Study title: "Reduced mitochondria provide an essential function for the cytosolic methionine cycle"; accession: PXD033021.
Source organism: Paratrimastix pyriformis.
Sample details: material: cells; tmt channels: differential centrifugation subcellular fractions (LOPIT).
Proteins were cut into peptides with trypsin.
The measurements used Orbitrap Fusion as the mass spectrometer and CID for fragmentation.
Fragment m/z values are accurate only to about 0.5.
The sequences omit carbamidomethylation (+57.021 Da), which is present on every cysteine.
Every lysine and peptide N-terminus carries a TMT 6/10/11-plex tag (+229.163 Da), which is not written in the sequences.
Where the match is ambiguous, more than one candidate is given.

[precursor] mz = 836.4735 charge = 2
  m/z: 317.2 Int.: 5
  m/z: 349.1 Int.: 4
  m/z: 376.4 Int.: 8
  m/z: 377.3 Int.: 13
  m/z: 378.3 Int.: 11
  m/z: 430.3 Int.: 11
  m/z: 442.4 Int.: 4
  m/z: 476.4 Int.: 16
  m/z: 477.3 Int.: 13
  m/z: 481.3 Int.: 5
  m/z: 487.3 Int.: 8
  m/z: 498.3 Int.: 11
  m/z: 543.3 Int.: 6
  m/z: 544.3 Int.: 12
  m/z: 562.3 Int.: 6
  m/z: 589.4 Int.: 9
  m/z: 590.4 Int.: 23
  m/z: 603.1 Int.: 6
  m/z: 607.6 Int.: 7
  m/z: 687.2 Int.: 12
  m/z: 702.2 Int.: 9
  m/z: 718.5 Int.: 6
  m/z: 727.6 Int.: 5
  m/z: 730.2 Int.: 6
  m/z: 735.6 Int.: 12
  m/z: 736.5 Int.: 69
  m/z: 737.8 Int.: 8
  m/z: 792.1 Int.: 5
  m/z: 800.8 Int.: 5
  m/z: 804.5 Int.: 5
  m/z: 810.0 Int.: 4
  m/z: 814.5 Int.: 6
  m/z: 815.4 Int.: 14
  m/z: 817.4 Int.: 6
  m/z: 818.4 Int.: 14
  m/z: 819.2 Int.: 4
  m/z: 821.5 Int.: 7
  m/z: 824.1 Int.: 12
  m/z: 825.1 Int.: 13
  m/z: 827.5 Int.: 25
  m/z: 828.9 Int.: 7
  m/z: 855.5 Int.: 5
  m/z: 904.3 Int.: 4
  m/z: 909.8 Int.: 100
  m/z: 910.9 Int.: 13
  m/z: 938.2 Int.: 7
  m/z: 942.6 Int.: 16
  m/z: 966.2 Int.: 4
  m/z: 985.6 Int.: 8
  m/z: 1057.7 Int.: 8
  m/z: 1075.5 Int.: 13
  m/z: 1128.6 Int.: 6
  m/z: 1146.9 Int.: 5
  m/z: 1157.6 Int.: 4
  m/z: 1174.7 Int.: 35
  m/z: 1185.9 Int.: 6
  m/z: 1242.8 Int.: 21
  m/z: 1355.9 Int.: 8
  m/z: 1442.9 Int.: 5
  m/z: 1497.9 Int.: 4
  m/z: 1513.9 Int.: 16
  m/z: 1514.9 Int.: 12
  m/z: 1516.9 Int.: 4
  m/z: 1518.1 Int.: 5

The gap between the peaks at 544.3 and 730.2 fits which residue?
They sit 185.9 apart, and that matches tryptophan (W) (residue mass 186.1).

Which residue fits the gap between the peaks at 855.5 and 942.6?
The interval measures 87.1 and matches serine (S), residue mass 87.0.

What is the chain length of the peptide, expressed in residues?
The peptide is 15 residues long.

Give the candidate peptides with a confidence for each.
SLGGWSSGGGVPLLR - 99%

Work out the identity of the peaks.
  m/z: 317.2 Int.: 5 [b1]
  m/z: 349.1 Int.: 4 [unknown]
  m/z: 376.4 Int.: 8 [unknown]
  m/z: 377.3 Int.: 13 [unknown]
  m/z: 378.3 Int.: 11 [unknown]
  m/z: 430.3 Int.: 11 [b2]
  m/z: 442.4 Int.: 4 [unknown]
  m/z: 476.4 Int.: 16 [unknown]
  m/z: 477.3 Int.: 13 [unknown]
  m/z: 481.3 Int.: 5 [y4-NH3]
  m/z: 487.3 Int.: 8 [b3]
  m/z: 498.3 Int.: 11 [y4]
  m/z: 543.3 Int.: 6 [unknown]
  m/z: 544.3 Int.: 12 [b4]
  m/z: 562.3 Int.: 6 [unknown]
  m/z: 589.4 Int.: 9 [unknown]
  m/z: 590.4 Int.: 23 [unknown]
  m/z: 603.1 Int.: 6 [unknown]
  m/z: 607.6 Int.: 7 [unknown]
  m/z: 687.2 Int.: 12 [unknown]
  m/z: 702.2 Int.: 9 [a5]
  m/z: 718.5 Int.: 6 [unknown]
  m/z: 727.6 Int.: 5 [unknown]
  m/z: 730.2 Int.: 6 [b5]
  m/z: 735.6 Int.: 12 [unknown]
  m/z: 736.5 Int.: 69 [unknown]
  m/z: 737.8 Int.: 8 [unknown]
  m/z: 792.1 Int.: 5 [unknown]
  m/z: 800.8 Int.: 5 [unknown]
  m/z: 804.5 Int.: 5 [unknown]
  m/z: 810.0 Int.: 4 [unknown]
  m/z: 814.5 Int.: 6 [unknown]
  m/z: 815.4 Int.: 14 [unknown]
  m/z: 817.4 Int.: 6 [b6]
  m/z: 818.4 Int.: 14 [unknown]
  m/z: 819.2 Int.: 4 [unknown]
  m/z: 821.5 Int.: 7 [unknown]
  m/z: 824.1 Int.: 12 [unknown]
  m/z: 825.1 Int.: 13 [unknown]
  m/z: 827.5 Int.: 25 [precursor-H2O++]
  m/z: 828.9 Int.: 7 [unknown]
  m/z: 855.5 Int.: 5 [y9]
  m/z: 904.3 Int.: 4 [unknown]
  m/z: 909.8 Int.: 100 [unknown]
  m/z: 910.9 Int.: 13 [unknown]
  m/z: 938.2 Int.: 7 [unknown]
  m/z: 942.6 Int.: 16 [y10]
  m/z: 966.2 Int.: 4 [unknown]
  m/z: 985.6 Int.: 8 [unknown]
  m/z: 1057.7 Int.: 8 [b10-H2O]
  m/z: 1075.5 Int.: 13 [b10]
  m/z: 1128.6 Int.: 6 [y11]
  m/z: 1146.9 Int.: 5 [unknown]
  m/z: 1157.6 Int.: 4 [unknown]
  m/z: 1174.7 Int.: 35 [b11]
  m/z: 1185.9 Int.: 6 [unknown]
  m/z: 1242.8 Int.: 21 [y13]
  m/z: 1355.9 Int.: 8 [y14]
  m/z: 1442.9 Int.: 5 [unknown]
  m/z: 1497.9 Int.: 4 [b14]
  m/z: 1513.9 Int.: 16 [unknown]
  m/z: 1514.9 Int.: 12 [unknown]
  m/z: 1516.9 Int.: 4 [unknown]
  m/z: 1518.1 Int.: 5 [unknown]